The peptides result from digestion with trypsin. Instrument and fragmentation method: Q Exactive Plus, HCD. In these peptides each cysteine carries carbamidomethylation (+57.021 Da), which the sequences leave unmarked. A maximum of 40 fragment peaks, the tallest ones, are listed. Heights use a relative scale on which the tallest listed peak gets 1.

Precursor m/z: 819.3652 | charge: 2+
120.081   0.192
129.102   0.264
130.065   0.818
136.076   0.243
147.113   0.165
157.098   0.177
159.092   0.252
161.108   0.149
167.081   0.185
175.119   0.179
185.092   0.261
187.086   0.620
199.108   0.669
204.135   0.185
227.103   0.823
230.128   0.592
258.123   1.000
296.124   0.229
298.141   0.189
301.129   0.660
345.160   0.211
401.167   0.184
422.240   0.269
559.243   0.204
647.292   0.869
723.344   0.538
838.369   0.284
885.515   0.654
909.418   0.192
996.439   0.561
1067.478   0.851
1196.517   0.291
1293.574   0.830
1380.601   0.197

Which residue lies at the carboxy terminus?
Lysine, i.e. K.

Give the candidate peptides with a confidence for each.
AWSPEASADWDGFAK
Probability correct: 99%

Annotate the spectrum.
258.123 is b2, 647.292 is y12^2+, 1067.478 is y10, 1293.574 is y12, 227.103 is int. PE, 199.108 is int. PE-CO, 230.128 is a2, 996.439 is y9, 723.344 is y6, 1196.517 is y11, 838.369 is y7, 422.240 is y4, 129.102 is y1-H2O, 185.092 is int. SP, 159.092 is immonium W, 345.160 is b3, 1380.601 is y13, 909.418 is y8, 120.081 is immonium F, 298.141 is int. PEA, 167.081 is int. SP-H2O, 157.098 is int. SP-CO, 147.113 is y1

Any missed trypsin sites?
None.

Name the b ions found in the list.
b2 and b3.